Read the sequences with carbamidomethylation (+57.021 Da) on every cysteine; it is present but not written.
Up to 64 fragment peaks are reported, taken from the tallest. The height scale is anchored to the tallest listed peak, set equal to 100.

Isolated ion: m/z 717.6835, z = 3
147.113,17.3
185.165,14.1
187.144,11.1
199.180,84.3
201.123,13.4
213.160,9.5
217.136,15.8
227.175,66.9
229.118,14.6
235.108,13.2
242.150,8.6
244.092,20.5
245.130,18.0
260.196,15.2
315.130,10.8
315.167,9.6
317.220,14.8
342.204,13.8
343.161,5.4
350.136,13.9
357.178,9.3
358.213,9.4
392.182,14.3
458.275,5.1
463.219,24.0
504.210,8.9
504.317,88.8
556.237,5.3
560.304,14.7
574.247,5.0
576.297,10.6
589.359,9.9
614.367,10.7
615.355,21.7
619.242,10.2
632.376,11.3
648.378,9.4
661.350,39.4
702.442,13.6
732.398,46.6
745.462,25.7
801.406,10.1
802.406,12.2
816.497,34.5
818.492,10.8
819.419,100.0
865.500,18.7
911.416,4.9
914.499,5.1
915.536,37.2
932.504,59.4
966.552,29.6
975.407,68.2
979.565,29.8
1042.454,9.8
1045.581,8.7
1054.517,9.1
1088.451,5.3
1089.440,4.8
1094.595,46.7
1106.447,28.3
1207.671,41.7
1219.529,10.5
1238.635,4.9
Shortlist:
#1 AGDVEM(ox)LQDMILSATNEAVK, secure
Mods: oxidation on M6; Chemical formula: C89H151N23O34S2; Calculated mass: 2150.0235 Da; Precursor mass error: +2.4 ppm; Cleavages seen: 11 of 19; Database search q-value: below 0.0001; Protein: Nucleoid-associated protein B9G79_01025 (B9G79_01025, A0A1Z3N446); Observed mass: 2150.029 Da; Order taken from the database: A1-D3, E5-M6, L7-D9, S13-A14, N16-E17, A18-V19
Fragment ions: y1 = 147.113, b3 = 244.092, internal NEA = 315.130, a4 = 315.167, y3 = 317.220, b4 = 343.161, internal LQD = 357.178, internal MIL = 358.213, internal M(ox)LQD = 504.210, y5 = 560.304, b6 = 619.242, y6 = 661.350, y8-H2O = 801.406, y8 = 819.419, y9-H2O = 914.499, y9 = 932.504, b9 = 975.407, b10-CH4SO = 1042.454, y10 = 1045.581, b10 = 1106.447, b11 = 1219.529
Likely co-fragmented peptide: LLLDYAIQPFLK/2 at m/z 717.42, with b2 = 227.175, y2 = 260.196, y4 = 504.317, y5 = 632.376, y6 = 745.462, y7 = 816.497, y8 = 979.565, y10 = 1207.671

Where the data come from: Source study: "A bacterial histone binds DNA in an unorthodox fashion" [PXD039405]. Sample conditions: organism: Bdellovibrio bacteriovorus; material: cells; extract: whole cell extract; method: Q Exactive, HCD, 120 min gradient. Protease used: trypsin. Precursor fragmentation: HCD.